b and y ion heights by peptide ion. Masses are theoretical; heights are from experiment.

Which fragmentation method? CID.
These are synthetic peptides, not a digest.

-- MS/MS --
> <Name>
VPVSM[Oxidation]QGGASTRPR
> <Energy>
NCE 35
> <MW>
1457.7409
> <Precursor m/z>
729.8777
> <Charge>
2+
x=272.172 y=1.000 y2
x=296.197 y=0.233 b3
x=372.709 y=0.014 y7++
x=383.229 y=0.171 b4
x=428.273 y=0.300 y3
x=465.249 y=0.151 y9++
x=529.320 y=0.333 y4
x=530.264 y=0.182 b5
x=538.767 y=0.071 y10++
x=582.283 y=0.345 y11++
x=594.296 y=0.284 b12++
x=616.353 y=0.369 y5
x=631.817 y=0.276 y12++
x=642.822 y=0.102 b13++
x=658.323 y=0.277 b6
x=680.344 y=0.979 y13++
x=687.390 y=0.150 y6
x=715.344 y=0.364 b7
x=744.411 y=0.188 y7
x=772.366 y=0.069 b8
x=801.433 y=0.556 y8
x=843.403 y=0.104 b9
x=929.491 y=0.422 y9
x=930.435 y=0.188 b10
x=1031.483 y=0.040 b11
x=1076.527 y=0.029 y10
x=1163.559 y=0.173 y11
x=1187.584 y=0.775 b12
x=1262.627 y=0.069 y12
x=1284.636 y=0.130 b13
x=1359.680 y=0.004 y13

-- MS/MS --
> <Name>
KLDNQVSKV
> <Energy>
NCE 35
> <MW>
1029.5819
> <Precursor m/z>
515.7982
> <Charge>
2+
x=236.132 y=0.003 b4++
x=242.186 y=0.064 b2
x=246.181 y=0.145 y2
x=300.161 y=0.002 b5++
x=333.213 y=0.282 y3
x=349.695 y=0.001 b6++
x=357.213 y=0.326 b3
x=393.211 y=0.041 b7++
x=395.209 y=0.001 y7++
x=432.282 y=0.123 y4
x=451.751 y=0.013 y8++
x=457.259 y=0.235 b8++
x=471.256 y=0.047 b4
x=560.340 y=0.030 y5
x=599.315 y=0.093 b5
x=674.383 y=0.451 y6
x=698.383 y=0.752 b6
x=785.415 y=1.000 b7
x=789.410 y=0.430 y7
x=902.494 y=0.497 y8
x=913.510 y=0.170 b8

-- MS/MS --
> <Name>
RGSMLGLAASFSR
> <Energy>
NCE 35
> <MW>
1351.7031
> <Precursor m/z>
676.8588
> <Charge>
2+
x=214.130 y=0.022 b2
x=262.151 y=0.077 y2
x=301.162 y=0.047 b3
x=301.658 y=0.047 b6++
x=358.200 y=0.127 b7++
x=376.208 y=0.023 y7++
x=393.718 y=0.176 b8++
x=409.219 y=0.140 y3
x=429.237 y=0.106 b9++
x=432.202 y=0.188 b4
x=461.261 y=0.079 y9++
x=472.753 y=0.099 b10++
x=496.251 y=0.146 y4
x=545.286 y=0.316 b5
x=546.287 y=0.118 b11++
x=567.289 y=0.252 y5
x=570.298 y=0.044 y11++
x=598.808 y=0.064 y12++
x=602.308 y=0.393 b6
x=638.326 y=0.471 y6
x=715.392 y=0.700 b7
x=751.410 y=0.197 y7
x=786.429 y=0.744 b8
x=808.431 y=0.648 y8
x=857.466 y=0.894 b9
x=921.515 y=0.368 y9
x=944.498 y=0.729 b10
x=1052.556 y=0.149 y10
x=1091.567 y=0.550 b11
x=1139.588 y=0.239 y11
x=1178.599 y=0.706 b12
x=1196.609 y=1.000 y12